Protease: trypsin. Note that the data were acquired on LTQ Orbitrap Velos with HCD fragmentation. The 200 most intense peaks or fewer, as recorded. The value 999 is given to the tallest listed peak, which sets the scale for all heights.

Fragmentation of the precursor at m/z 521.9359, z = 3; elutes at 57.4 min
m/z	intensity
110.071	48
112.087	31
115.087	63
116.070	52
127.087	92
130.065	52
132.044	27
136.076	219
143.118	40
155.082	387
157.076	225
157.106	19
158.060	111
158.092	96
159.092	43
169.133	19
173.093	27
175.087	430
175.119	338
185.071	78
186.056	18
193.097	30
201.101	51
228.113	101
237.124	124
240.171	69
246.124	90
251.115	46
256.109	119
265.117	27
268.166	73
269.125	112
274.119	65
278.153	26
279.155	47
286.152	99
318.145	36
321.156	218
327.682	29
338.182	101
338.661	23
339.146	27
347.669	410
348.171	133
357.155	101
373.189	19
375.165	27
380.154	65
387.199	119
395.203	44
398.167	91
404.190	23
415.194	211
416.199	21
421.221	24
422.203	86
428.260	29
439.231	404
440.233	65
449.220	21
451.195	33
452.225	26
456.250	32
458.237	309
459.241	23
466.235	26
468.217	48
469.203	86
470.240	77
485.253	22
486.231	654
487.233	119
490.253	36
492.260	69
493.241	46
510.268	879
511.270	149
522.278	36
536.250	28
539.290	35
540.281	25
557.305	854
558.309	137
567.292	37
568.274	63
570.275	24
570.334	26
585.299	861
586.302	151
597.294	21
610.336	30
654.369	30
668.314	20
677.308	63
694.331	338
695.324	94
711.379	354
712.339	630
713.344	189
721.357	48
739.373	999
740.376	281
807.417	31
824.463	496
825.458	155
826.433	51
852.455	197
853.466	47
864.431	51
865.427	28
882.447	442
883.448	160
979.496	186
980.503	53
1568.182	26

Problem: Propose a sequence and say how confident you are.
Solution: EREAVPGLW[Oxidation]ATYR
Confidence: 90%

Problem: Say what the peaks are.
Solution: 112.087 = imm. R-NH3, 127.087 = internal PG-CO, 136.076 = imm. Y, 155.082 = internal PG, 158.092 = y1-NH3, 159.092 = imm. W, 173.093 = internal AT, 175.119 = y1, 237.124 = internal TY-CO, 246.124 = internal W[Oxidation]A-CO, 265.117 = internal TY, 268.166 = internal AVP, 269.125 = b2-NH3, 274.119 = internal W[Oxidation]A, 286.152 = b2, 321.156 = y2-NH3, 338.182 = y2, 347.669 = y5-H2O++, 348.171 = y5-H2O++ isotope, 357.155 = internal W[Oxidation]AT-H2O, 373.189 = internal GLW[Oxidation], 375.165 = internal W[Oxidation]AT, 387.199 = a3, 398.167 = b3-NH3, 415.194 = b3, 416.199 = b3 isotope, 421.221 = y3-H2O, 422.203 = y3-NH3, 439.231 = y3, 440.233 = y3 isotope, 458.237 = a4, 459.241 = a4 isotope, 468.217 = b4-H2O, 469.203 = b4-NH3, 470.240 = internal PGLW[Oxidation], 486.231 = b4, 487.233 = b4 isotope, 490.253 = y8++, 492.260 = y4-H2O, 493.241 = y4-NH3, 510.268 = y4, 511.270 = y4 isotope, 557.305 = a5, 558.309 = a5 isotope, 567.292 = b5-H2O, 568.274 = b5-NH3, 585.299 = b5, 586.302 = b5 isotope, 694.331 = y5-H2O, 711.379 = a7, 712.339 = y5, 713.344 = y5 isotope, 721.357 = b7-H2O, 739.373 = b7, 740.376 = b7 isotope, 807.417 = y6-H2O, 824.463 = a8, 852.455 = b8, 853.466 = b8 isotope, 864.431 = y7-H2O, 882.447 = y7, 883.448 = y7 isotope, 979.496 = y8, 980.503 = y8 isotope

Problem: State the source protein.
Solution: NUDIX domain-containing protein (JK351_12485, A0A8T5C3S2), residues 115 to 127.

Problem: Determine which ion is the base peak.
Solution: At m/z 739.373 the ion is b7, which denotes the first 7 residues (EREAVPG), charge 1+.

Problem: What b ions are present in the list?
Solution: b2, b3, b4, b5, b7 and b8.

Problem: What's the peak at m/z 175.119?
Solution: Assignment for m/z 175.119: y1, i.e. the last residue (R), charge 1+.